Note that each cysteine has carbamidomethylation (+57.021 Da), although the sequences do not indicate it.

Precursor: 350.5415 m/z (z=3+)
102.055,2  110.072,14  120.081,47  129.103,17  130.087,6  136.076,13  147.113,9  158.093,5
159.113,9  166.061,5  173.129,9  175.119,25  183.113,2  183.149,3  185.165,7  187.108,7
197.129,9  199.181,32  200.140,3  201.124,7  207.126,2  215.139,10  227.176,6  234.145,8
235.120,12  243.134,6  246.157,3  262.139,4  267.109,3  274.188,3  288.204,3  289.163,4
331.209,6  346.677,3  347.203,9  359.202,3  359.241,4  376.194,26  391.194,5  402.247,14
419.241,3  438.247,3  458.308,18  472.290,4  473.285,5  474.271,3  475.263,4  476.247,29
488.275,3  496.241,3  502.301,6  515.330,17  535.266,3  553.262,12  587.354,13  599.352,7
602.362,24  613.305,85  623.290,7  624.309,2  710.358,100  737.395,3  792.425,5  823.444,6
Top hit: IILPHETAR 0.99
Mods: none
Calculated monoisotopic mass: 1048.6029 Da
Precursor error: -0.2 ppm
Matched intensity: 46%
Cleavages seen: 7 of 8
Source protein: Inosine-5'-monophosphate dehydrogenase (Tb05.1P6.110, Q57ZS7)
Protein positions: 104-112
Species: Trypanosoma brucei
Order not shown by the fragments: none
Marked peaks: 175.119 -> y1+, 246.157 -> y2+, 347.203 -> y3+, 476.247 -> y4+, 613.305 -> y5+, 710.358 -> y6+, 823.444 -> y7+, 227.176 -> b2+, 158.093 -> y1-NH3+, 346.677 -> y6-H2O++, 199.181 -> a2+, 235.120 -> internal PH, 267.109 -> internal HE, 102.055 -> imm(E), 110.072 -> imm(H)

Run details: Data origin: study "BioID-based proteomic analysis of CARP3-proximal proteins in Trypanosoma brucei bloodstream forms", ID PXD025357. The sample comes from Trypanosoma brucei. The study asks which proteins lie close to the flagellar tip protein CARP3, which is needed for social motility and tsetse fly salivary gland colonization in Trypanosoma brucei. Sample conditions: material: cells; time: bloodstream form. The protein sample was treated with trypsin for digestion. The mass spectrometer used for acquisition was Q Exactive. The software merged each recognised isotope cluster into one peak at charge 1.